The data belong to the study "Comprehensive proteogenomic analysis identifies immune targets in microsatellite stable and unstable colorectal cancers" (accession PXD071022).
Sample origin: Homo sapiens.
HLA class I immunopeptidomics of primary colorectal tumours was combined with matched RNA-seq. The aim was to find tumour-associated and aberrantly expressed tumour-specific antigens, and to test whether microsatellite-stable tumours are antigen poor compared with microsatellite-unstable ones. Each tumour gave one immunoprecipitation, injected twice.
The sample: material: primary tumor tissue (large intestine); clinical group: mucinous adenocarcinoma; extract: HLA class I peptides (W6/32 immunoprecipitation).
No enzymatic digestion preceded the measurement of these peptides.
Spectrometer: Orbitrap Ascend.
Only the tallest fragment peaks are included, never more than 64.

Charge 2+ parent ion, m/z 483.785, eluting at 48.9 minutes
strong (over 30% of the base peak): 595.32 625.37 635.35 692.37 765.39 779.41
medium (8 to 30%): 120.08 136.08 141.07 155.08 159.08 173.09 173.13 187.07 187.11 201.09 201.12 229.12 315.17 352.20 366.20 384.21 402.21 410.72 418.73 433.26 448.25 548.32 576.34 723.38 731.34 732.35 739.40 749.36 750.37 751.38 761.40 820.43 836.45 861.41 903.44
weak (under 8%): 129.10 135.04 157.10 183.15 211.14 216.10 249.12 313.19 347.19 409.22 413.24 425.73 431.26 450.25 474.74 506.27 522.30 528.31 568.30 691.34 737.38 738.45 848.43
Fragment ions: 431.26 y4+, 528.31 y5+, 625.37 y6+, 313.19 y6++, 738.45 y7+, 229.12 b2+, 425.73 y8-NH3++, 201.12 a2+
Candidates, best first:
1. VEIPPNKAV, 0.90
Modified residues: none; Theoretical neutral mass: 965.5546 Da; Matched intensity: 12%; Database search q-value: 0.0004; Organism: Homo sapiens; Neutral mass: 965.555 Da; Order taken from the database: V1-E2, N6-V9
Likely co-fragmented peptide: GESPFSRSV (2+), giving 187.07 b2+, 448.25 y4+, 595.32 y5+, 692.37 y6+, 779.41 y7+